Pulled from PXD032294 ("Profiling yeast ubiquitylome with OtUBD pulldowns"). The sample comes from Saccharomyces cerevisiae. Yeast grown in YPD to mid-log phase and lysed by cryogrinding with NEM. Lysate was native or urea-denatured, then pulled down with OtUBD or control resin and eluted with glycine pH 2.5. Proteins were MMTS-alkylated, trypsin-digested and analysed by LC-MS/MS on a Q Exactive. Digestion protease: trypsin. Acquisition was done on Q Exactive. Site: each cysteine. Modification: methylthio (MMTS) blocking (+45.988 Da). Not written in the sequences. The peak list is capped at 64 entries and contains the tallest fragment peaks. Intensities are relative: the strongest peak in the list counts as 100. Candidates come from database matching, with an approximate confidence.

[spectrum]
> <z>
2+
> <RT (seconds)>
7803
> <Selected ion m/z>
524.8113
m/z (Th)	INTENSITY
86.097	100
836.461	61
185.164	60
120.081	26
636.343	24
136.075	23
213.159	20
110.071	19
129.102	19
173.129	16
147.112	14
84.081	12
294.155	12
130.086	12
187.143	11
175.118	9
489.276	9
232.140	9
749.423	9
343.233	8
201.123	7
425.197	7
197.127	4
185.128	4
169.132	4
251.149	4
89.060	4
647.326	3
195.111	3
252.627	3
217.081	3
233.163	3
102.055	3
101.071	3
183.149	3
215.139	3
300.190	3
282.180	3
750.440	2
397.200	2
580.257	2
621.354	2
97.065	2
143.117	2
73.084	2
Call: LVSLFSNLR, probability 0.99
Calculated monoisotopic mass: 1047.6077 Da | Mass error: +0.3 ppm | Share of listed intensity explained: 63% | Cleavages seen: 5 of 8 | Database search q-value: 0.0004 | Source protein: Protein MLP2 (MLP2, P40457) | Organism: Saccharomyces cerevisiae | Neutral mass: 1047.608 Da | Stretches of unproven order: L1-V2, S6-L8
Ions assigned:
86.097	imm L/I
120.081	imm F
173.129	internal SL-28
175.118	y1
185.164	a2
201.123	internal SL
213.159	b2
282.180	b3-18
300.190	b3
489.276	y4
636.343	y5
749.423	y6
836.461	y7